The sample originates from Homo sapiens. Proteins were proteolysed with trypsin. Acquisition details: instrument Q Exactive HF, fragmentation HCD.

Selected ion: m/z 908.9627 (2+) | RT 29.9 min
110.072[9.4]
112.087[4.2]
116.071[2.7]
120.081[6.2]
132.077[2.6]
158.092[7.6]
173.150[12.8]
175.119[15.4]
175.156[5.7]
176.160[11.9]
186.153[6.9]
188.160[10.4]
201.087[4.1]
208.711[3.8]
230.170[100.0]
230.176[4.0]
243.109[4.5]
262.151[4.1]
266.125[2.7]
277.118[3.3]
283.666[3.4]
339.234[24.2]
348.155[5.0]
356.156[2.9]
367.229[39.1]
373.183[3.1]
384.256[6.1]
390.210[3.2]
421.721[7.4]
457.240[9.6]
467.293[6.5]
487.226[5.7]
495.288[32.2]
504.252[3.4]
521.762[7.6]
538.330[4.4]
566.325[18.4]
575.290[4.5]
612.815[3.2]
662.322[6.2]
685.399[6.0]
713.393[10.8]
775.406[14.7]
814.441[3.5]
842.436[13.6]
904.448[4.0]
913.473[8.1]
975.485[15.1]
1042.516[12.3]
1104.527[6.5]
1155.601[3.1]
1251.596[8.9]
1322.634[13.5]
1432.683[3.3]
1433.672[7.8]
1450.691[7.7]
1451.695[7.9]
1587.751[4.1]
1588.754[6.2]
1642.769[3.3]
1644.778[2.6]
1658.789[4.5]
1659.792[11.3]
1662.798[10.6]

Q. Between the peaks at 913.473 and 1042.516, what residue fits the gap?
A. The step is 129.043; glutamate (E) has residue mass 129.043 and matches it.

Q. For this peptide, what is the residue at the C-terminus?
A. Arginine (R).

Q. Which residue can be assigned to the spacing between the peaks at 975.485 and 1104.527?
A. The residue mass of glutamate (E) is 129.043, which matches the gap of 129.042.

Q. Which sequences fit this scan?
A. (+229.16)-HQAFEAELSANQSR
Estimated confidence: high

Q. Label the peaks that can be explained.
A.
mz,ion
230.170,tag ion
367.229,b1
495.288,b2
339.234,a1
566.325,b3
175.119,y1
975.485,y9
775.406,y7
842.436,b5
1322.634,y12
1042.516,b7
713.393,b4
110.072,imm(H)
1251.596,y11
913.473,b6
1451.695,y13 isotope
1433.672,y13-NH3
1450.691,y13
158.092,y1-NH3
521.762,b7++
1104.527,y10
467.293,a2
120.081,imm(F)
662.322,y6
685.399,a4
487.226,y4-NH3
348.155,internal AFE
575.290,y5
243.109,internal NQ
538.330,a3
112.087,imm(R-NH3)
262.151,y2
201.087,internal EA
904.448,y8
814.441,a5
504.252,y4
277.118,internal FE
1432.683,y13-H2O
612.815,b9-H2O++
390.210,y3
373.183,y3-NH3
1155.601,b8

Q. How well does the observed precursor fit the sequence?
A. theoretical_mz=908.9606; error=+2.3 ppm.

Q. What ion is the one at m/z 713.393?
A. m/z 713.393 is due to b4, that is, the first 4 residues (HQAF), charge 1+.